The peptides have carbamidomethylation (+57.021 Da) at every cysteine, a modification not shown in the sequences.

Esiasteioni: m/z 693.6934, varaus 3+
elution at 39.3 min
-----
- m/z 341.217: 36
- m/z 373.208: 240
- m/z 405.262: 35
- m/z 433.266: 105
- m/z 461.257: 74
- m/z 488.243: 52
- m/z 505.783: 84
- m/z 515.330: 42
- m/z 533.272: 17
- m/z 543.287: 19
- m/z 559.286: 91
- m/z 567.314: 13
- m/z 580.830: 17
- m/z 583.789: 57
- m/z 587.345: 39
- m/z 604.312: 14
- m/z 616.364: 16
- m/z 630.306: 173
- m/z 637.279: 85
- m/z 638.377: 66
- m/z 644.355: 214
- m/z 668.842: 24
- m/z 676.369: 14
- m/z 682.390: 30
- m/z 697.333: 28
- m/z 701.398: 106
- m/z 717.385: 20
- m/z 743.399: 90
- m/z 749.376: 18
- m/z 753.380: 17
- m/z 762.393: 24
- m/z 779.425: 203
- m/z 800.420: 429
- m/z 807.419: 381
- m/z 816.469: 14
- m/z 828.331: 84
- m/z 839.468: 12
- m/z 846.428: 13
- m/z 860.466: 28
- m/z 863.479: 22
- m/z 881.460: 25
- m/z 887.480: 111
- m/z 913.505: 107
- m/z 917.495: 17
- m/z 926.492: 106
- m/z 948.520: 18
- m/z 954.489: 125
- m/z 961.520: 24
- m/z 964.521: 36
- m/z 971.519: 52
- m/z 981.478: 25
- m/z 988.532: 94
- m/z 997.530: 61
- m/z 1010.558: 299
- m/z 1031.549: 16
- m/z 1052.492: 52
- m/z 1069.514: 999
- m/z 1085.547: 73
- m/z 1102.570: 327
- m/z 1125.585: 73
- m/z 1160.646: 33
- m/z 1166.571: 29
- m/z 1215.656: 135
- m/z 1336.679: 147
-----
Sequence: RIYPGGYFDPLGLAADPEK
Confidence: firm
Calculated monoisotopic mass: 2078.0473 Da
Explained intensity: 62%
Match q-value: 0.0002
Observed mass: 2078.058 Da
Ion assignments:
-----
- m/z 341.217: 36 unassigned
- m/z 373.208: 240 y3
- m/z 405.262: 35 a3
- m/z 433.266: 105 unassigned
- m/z 461.257: 74 unassigned
- m/z 488.243: 52 y4
- m/z 505.783: 84 y10²⁺
- m/z 515.330: 42 unassigned
- m/z 533.272: 17 unassigned
- m/z 543.287: 19 unassigned
- m/z 559.286: 91 unassigned
- m/z 567.314: 13 unassigned
- m/z 580.830: 17 unassigned
- m/z 583.789: 57 b10²⁺
- m/z 587.345: 39 unassigned
- m/z 604.312: 14 unassigned
- m/z 616.364: 16 a6
- m/z 630.306: 173 unassigned
- m/z 637.279: 85 unassigned
- m/z 638.377: 66 unassigned
- m/z 644.355: 214 b6
- m/z 668.842: 24 b12²⁺
- m/z 676.369: 14 unassigned
- m/z 682.390: 30 unassigned
- m/z 697.333: 28 unassigned
- m/z 701.398: 106 unassigned
- m/z 717.385: 20 unassigned
- m/z 743.399: 90 y7
- m/z 749.376: 18 unassigned
- m/z 753.380: 17 unassigned
- m/z 762.393: 24 unassigned
- m/z 779.425: 203 a7
- m/z 800.420: 429 y8
- m/z 807.419: 381 b7
- m/z 816.469: 14 unassigned
- m/z 828.331: 84 unassigned
- m/z 839.468: 12 unassigned
- m/z 846.428: 13 unassigned
- m/z 860.466: 28 unassigned
- m/z 863.479: 22 unassigned
- m/z 881.460: 25 unassigned
- m/z 887.480: 111 unassigned
- m/z 913.505: 107 y9
- m/z 917.495: 17 unassigned
- m/z 926.492: 106 a8
- m/z 948.520: 18 unassigned
- m/z 954.489: 125 b8
- m/z 961.520: 24 unassigned
- m/z 964.521: 36 unassigned
- m/z 971.519: 52 unassigned
- m/z 981.478: 25 unassigned
- m/z 988.532: 94 unassigned
- m/z 997.530: 61 unassigned
- m/z 1010.558: 299 y10
- m/z 1031.549: 16 unassigned
- m/z 1052.492: 52 b9-NH3
- m/z 1069.514: 999 b9
- m/z 1085.547: 73 unassigned
- m/z 1102.570: 327 unassigned
- m/z 1125.585: 73 y11
- m/z 1160.646: 33 unassigned
- m/z 1166.571: 29 b10
- m/z 1215.656: 135 unassigned
- m/z 1336.679: 147 b12
-----

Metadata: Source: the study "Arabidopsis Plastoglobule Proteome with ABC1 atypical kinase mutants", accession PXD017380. The sample was obtained from Arabidopsis thaliana. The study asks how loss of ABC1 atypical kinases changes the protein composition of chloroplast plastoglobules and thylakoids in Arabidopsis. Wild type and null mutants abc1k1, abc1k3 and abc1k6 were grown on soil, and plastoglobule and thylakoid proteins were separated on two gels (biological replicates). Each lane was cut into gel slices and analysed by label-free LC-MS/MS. Sample details: strain: Col-0; time: 2.5 weeks growth; medium: soil, 16 hour photoperiod. Digestion of the proteins employed trypsin. The instrument was Q Exactive.